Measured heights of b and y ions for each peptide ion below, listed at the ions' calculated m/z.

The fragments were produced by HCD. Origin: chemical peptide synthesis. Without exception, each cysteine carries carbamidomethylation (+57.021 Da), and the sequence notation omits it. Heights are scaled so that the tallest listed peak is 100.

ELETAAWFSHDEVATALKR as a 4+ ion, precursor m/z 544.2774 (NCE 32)
{175.1190, 45} <y_1>
{243.1339, 30} <b_2>
{244.1712, 13} <y_4++>
{294.6950, 19} <y_5++>
{380.5438, 19} <y_10+++>
{458.5772, 23} <y_12+++>
{487.3351, 34} <y_4>
{520.6037, 22} <y_13+++>
{567.9617, 24} <y_15+++>
{570.3120, 33} <y_10++>
{588.3828, 53} <y_5>
{613.8280, 66} <y_11++>
{615.2985, 21} <b_6>
{659.4199, 38} <y_6>
{687.3622, 100} <y_12++>
{780.4019, 62} <y_13++>
{815.9205, 52} <y_14++>
{1002.5579, 26} <y_9>

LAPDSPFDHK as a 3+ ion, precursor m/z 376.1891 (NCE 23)
{142.5895, 1} <y_2++>
{147.1128, 5} <y_1>
{185.1284, 26} <b_2>
{284.1717, 15} <y_2>
{322.1635, 3} <y_5++>
{365.6796, 3} <y_6++>
{399.1987, 4} <y_3>
{423.1931, 2} <y_7++>
{471.7194, 100} <y_8++>
{484.2402, 1} <b_5>
{507.2380, 16} <y_9++>
{546.2671, 3} <y_4>
{643.3198, 10} <y_5>
{730.3519, 13} <y_6>
{845.3788, 10} <y_7>

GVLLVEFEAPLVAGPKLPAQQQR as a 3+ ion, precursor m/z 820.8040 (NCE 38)
{157.0972, 23} <b_2>
{175.1190, 7} <y_1>
{270.1812, 100} <b_3>
{303.1775, 2} <y_2>
{364.1959, 1} <y_6++>
{383.2653, 19} <b_4>
{431.2361, 3} <y_3>
{482.3337, 2} <b_5>
{533.3118, 2} <y_9++>
{559.2947, 3} <y_4>
{561.8226, 2} <y_10++>
{597.3411, 7} <y_11++>
{611.3763, 1} <b_6>
{630.3318, 2} <y_5>
{646.8753, 8} <y_12++>
{703.4174, 2} <y_13++>
{727.3846, 40} <y_6>
{751.9437, 28} <y_14++>
{787.4623, 11} <y_15++>
{840.4686, 8} <y_7>
{851.9836, 4} <y_16++>
{916.0400, 1} <b_18++>
{925.5178, 5} <y_17++>
{968.5636, 2} <y_8>
{990.0391, 4} <y_18++>
{1039.5732, 2} <y_19++>
{1065.6163, 18} <y_9>
{1096.1154, 1} <y_20++>
{1122.6378, 31} <y_10>
{1193.6749, 32} <y_11>
{1292.7433, 9} <y_12>
{1405.8274, 4} <y_13>
{1502.8801, 18} <y_14>
{1573.9172, 2} <y_15>
{1702.9598, 1} <y_16>

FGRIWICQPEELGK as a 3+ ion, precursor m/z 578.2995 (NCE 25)
{147.1128, 2} <y_1>
{204.1343, 4} <y_2>
{205.0972, 1} <b_2>
{317.2183, 4} <y_3>
{330.6844, 8} <b_5++>
{336.6818, 26} <y_6++>
{361.1983, 1} <b_3>
{387.2265, 8} <b_6++>
{446.2609, 4} <y_4>
{467.2418, 15} <b_7++>
{474.2823, 3} <b_4>
{480.7264, 10} <y_8++>
{531.2711, 14} <b_8++>
{537.2684, 2} <y_9++>
{575.3035, 4} <y_5>
{579.7975, 1} <b_9++>
{630.3081, 1} <y_10++>
{644.3188, 1} <b_10++>
{660.3616, 20} <b_5>
{672.3563, 100} <y_6>
{686.8501, 1} <y_11++>
{708.8401, 1} <b_11++>
{764.9007, 1} <y_12++>
{765.3821, 1} <b_12++>
{773.4457, 30} <b_6>
{793.4114, 3} <y_13++>
{933.4764, 9} <b_7>
{960.4455, 15} <y_8>
{1061.5349, 9} <b_8>
{1073.5295, 2} <y_9>